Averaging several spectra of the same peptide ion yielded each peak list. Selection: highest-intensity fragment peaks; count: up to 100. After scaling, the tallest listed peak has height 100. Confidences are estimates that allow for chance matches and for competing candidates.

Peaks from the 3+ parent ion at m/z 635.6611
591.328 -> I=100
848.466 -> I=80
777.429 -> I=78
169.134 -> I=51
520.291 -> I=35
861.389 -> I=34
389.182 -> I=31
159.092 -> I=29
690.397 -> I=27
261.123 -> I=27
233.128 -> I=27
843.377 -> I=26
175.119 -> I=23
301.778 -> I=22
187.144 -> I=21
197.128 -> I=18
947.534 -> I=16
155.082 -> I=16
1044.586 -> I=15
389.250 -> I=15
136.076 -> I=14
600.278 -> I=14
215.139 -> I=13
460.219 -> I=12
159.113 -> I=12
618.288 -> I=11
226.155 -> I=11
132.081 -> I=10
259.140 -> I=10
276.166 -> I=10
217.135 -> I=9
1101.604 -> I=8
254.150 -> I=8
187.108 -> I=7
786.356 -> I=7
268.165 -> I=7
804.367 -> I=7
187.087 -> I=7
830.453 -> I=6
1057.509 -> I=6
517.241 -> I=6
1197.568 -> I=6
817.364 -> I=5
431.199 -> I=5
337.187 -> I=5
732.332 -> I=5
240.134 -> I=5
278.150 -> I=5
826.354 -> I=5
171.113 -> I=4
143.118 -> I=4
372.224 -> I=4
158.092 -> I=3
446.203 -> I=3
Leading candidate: PYQAGTWGPVASVAMITR (secure)
Elemental formula: C86H133N23O24S
Protein's organism: Escherichia coli
Stretches of unproven order: P1-Y2
Assignments:
ion	m/z
Imm-Y	136.076
internal VA-CO	143.118
internal GP	155.082
y(1)-NH3	158.092
Imm-W	159.092
internal SV-CO	159.113
internal PV-CO	169.134
internal VA	171.113
y(1)	175.119
internal SV	187.108
internal IT-CO	187.144
internal PV	197.128
internal IT	215.139
a(2)	233.128
internal GPV	254.150
y(2)-NH3	259.140
b(2)	261.123
internal PVA	268.165
y(2)	276.166
y(6)-NH3++	337.187
y(3)-NH3	372.224
b(3)	389.182
y(3)	389.250
b(4)	460.219
b(5)	517.241
y(4)	520.291
y(5)	591.328
b(6)-H2O	600.278
b(6)	618.288
y(6)	690.397
y(7)	777.429
b(7)-H2O	786.356
b(7)	804.367
y(8)-H2O	830.453
b(8)-H2O	843.377
y(8)	848.466
b(8)	861.389
y(9)	947.534
y(10)	1044.586
b(10)	1057.509
y(11)	1101.604
b(12)-H2O	1197.568

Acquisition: Organism(s): Escherichia coli. MS/MS fragmentation: HCD.